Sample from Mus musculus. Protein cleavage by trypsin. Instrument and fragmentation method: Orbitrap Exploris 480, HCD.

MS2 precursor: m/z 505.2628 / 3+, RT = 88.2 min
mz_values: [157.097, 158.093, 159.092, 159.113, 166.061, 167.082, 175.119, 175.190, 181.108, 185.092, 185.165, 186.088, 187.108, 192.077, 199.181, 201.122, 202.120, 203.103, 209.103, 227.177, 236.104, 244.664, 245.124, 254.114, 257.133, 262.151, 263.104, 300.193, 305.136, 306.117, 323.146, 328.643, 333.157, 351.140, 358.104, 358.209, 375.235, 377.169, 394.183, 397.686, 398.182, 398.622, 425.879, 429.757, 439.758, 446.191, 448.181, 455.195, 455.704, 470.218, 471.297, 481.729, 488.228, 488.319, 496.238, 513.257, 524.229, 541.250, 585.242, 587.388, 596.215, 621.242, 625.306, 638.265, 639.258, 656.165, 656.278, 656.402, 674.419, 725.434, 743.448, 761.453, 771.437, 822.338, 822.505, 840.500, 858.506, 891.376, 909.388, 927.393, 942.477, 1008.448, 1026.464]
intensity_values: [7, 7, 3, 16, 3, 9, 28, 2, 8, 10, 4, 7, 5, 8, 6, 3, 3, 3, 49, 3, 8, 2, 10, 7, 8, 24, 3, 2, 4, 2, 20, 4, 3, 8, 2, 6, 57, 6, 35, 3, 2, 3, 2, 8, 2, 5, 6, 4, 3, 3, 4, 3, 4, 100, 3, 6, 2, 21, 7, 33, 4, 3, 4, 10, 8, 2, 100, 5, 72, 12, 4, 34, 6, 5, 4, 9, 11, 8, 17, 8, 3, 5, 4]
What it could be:
  AHNAFDPSSVLLSR - secure
Molecular formula: C66H104N20O21; Calculated mass: 1512.7685 Da; Bonds covered: 12 of 13; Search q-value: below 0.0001; Protein match: Lysosomal Pro-X carboxypeptidase (Prcp, Q7TMR0); Protein positions: 459-472; Organism: Mus musculus; Observed mass: 1512.767 Da
What each peak is: 157.097 = int(PS-CO) | 158.093 = y_1-NH3 | 159.113 = int(SV-CO) | 167.082 = int(PS-H2O) | 175.119 = y_1 | 181.108 = a_2 | 185.092 = int(PS) | 186.088 = int(NA) | 187.108 = int(SV) | 199.181 = int(LL-CO) | 201.122 = int(LS) | 209.103 = b_2 | 227.177 = int(LL) | 244.664 = y_4^2 | 245.124 = y_2-NH3 | 262.151 = y_2 | 263.104 = int(FD) | 300.193 = int(SVL) | 305.136 = b_3-H2O | 306.117 = b_3-NH3 | 323.146 = b_3 | 328.643 = b_6^2 | 333.157 = int(NAF) | 358.209 = y_3-NH3 | 375.235 = y_3 | 377.169 = b_7^2 | 394.183 = b_4 | 429.757 = y_8^2 | 448.181 = int(NAFD) | 455.195 = b_9-H2O^2 | 470.218 = int(HNAF) | 471.297 = y_4-NH3 | 488.319 = y_4 | 513.257 = a_5 | 524.229 = b_5-NH3 | 541.250 = b_5 | 587.388 = y_5 | 638.265 = b_6-H2O | 639.258 = b_6-NH3 | 656.278 = b_6 | 674.419 = y_6 | 743.448 = y_7-H2O | 761.453 = y_7 | 840.500 = y_8-H2O | 858.506 = y_8 | 909.388 = b_9-H2O | 927.393 = b_9 | 1008.448 = b_10-H2O | 1026.464 = b_10